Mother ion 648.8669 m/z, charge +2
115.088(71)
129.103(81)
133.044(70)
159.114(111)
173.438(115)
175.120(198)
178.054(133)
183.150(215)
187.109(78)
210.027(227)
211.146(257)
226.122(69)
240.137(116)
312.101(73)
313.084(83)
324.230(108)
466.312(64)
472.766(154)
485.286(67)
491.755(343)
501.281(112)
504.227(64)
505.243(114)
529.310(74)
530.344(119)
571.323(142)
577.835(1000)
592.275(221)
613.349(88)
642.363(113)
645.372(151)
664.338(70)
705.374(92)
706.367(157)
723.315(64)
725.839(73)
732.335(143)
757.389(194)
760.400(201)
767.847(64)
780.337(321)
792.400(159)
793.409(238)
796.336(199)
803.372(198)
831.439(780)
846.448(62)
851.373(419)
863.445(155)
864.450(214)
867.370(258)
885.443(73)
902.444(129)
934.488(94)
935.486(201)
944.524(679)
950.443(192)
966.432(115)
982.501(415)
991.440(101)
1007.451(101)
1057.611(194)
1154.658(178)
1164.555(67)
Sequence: AAPLLADDNKLR
Match probability: 0.99
Mods: none
Chemical formula: C56H97N17O18
Taxon: Homo sapiens
Residues the ladder does not order: N9-L11
Peak assignments:
115.088(71) a2
129.103(81) ?
133.044(70) ?
159.114(111) ?
173.438(115) ?
175.120(198) y1
178.054(133) ?
183.150(215) ?
187.109(78) ?
210.027(227) ?
211.146(257) ?
226.122(69) ?
240.137(116) b3
312.101(73) ?
313.084(83) ?
324.230(108) internal PLL
466.312(64) ?
472.766(154) y8 2+
485.286(67) ?
491.755(343) ?
501.281(112) ?
504.227(64) ?
505.243(114) ?
529.310(74) y9 2+
530.344(119) y4
571.323(142) ?
577.835(1000) y10 2+
592.275(221) ?
613.349(88) y11 2+
642.363(113) ?
645.372(151) y5
664.338(70) ?
705.374(92) ?
706.367(157) ?
723.315(64) ?
725.839(73) ?
732.335(143) ?
757.389(194) ?
760.400(201) y6
767.847(64) ?
780.337(321) ?
792.400(159) ?
793.409(238) ?
796.336(199) ?
803.372(198) ?
831.439(780) y7
846.448(62) ?
851.373(419) ?
863.445(155) ?
864.450(214) ?
867.370(258) ?
885.443(73) ?
902.444(129) ?
934.488(94) ?
935.486(201) ?
944.524(679) y8
950.443(192) ?
966.432(115) ?
982.501(415) ?
991.440(101) ?
1007.451(101) ?
1057.611(194) y9
1154.658(178) y10
1164.555(67) ?

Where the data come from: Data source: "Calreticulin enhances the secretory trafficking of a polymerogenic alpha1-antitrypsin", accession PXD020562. This one is from Homo sapiens. Conditions of this sample: strain: Huh7.5; material: hepatoma cells; treatment: transfected with eYFP-ATZ; extract: GFP-Trap pull-down of eYFP-ATZ. Proteins were digested with trypsin. Precursor fragmentation: HCD.